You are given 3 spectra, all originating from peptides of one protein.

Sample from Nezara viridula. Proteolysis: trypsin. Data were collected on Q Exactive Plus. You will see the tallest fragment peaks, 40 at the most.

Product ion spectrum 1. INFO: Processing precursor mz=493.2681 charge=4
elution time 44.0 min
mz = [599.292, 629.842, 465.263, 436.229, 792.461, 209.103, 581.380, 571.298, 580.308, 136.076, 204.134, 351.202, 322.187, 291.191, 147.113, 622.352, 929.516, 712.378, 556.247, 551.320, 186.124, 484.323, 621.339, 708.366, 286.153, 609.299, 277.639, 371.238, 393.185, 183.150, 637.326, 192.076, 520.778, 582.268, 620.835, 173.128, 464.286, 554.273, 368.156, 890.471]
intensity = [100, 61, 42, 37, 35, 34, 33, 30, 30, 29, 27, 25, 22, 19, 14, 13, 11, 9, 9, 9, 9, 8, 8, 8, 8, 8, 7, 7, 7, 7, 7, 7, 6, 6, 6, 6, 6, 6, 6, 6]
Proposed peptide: AHINYIVTEHGIASLFGK
Confidence in the match: 99%
Peak identities: 136.076: Y immonium | 147.113: y1 | 186.124: y2-18 | 204.134: y2 | 209.103: b2 | 322.187: b3 | 351.202: y3 | 368.156: TEH internal | 436.229: b4 | 464.286: y4 | 465.263: y9^2 | 520.778: y10-18^2 | 551.320: y5 | 571.298: y11-18^2 | 580.308: y11^2 | 582.268: b5-17 | 599.292: b5 | 620.835: y12-18^2 | 621.339: y12-18^2+i | 622.352: y6 | 629.842: y12^2 | 712.378: b6 | 792.461: y8 | 929.516: y9

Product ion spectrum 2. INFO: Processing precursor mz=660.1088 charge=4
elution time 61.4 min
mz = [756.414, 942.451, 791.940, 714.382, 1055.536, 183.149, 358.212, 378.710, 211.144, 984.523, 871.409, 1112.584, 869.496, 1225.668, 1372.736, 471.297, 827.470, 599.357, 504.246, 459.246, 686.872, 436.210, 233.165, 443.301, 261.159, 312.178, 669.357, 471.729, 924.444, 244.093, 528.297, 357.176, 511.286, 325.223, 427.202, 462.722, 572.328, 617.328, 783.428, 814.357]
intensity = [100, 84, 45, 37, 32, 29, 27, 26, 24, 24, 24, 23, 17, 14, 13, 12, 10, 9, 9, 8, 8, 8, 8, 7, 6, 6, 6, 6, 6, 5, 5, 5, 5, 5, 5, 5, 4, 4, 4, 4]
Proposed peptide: KPVADGTSDAIPIFLQDIPSLFHR
Confidence in the match: 99%
Peak identities: 183.149: IP-28 internal | 211.144: IP internal | 233.165: IF-28 internal | 244.093: QD internal | 261.159: IF internal | 312.178: y2 | 325.223: b3 | 357.176: LQD internal | 358.212: PIF internal | 378.710: y6^2 | 427.202: b9-18^2 | 436.210: b9^2 | 459.246: y3 | 462.722: b10-18^2 | 471.297: IPIF internal | 471.729: b10^2 | 504.246: FLQD internal | 511.286: b5 | 528.297: y13^3 | 572.328: y4 | 599.357: PIFLQ internal | 669.357: b7 | 686.872: y11^2 | 714.382: PIFLQD internal | 756.414: y6 | 783.428: y13-17^2 | 791.940: y13^2 | 869.496: y7 | 871.409: b9 | 924.444: b10-18 | 942.451: b10 | 984.523: y8 | 1055.536: b11 | 1112.584: y9 | 1225.668: y10 | 1372.736: y11

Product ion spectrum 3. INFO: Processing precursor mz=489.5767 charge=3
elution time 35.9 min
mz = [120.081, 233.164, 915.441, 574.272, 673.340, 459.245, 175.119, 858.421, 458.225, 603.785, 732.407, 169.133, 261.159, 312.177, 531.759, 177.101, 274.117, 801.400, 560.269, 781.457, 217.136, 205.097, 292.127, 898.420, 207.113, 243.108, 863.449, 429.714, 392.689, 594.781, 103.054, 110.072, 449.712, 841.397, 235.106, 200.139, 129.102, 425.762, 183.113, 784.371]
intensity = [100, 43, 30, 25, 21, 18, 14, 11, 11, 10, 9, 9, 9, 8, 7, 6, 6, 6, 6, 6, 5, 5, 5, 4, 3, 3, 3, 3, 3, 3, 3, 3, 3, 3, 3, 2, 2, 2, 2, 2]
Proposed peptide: LFSGFGGQVDFHR
Confidence in the match: 99%
Peak identities: 110.072: H immonium | 120.081: F immonium | 175.119: y1 | 177.101: GF-28 internal | 205.097: GF internal | 207.113: FS-28 internal | 233.164: a2 | 235.106: FS internal | 243.108: GGQ internal | 261.159: b2 | 274.117: FSG-18 internal | 292.127: FSG internal | 312.177: y2 | 392.689: y6-17^2 | 429.714: y7^2 | 449.712: y8-17^2 | 458.225: y8^2 | 459.245: y3 | 531.759: y9^2 | 560.269: y10^2 | 574.272: y4 | 594.781: y11-18^2 | 603.785: y11^2 | 673.340: y5 | 784.371: y6-17 | 801.400: y6 | 841.397: y7-17 | 858.421: y7 | 898.420: y8-17 | 915.441: y8

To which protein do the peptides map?
Acetyl-CoA hydrolase (NEZAVI_LOCUS13281, A0A9P0HMW4).

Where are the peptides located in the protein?
KPVADGTSDAIPIFLQDIPSLFHR (134-157), LFSGFGGQVDFHR (377-389), AHINYIVTEHGIASLFGK (432-449).

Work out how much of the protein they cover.
55 of 484 residues (11%).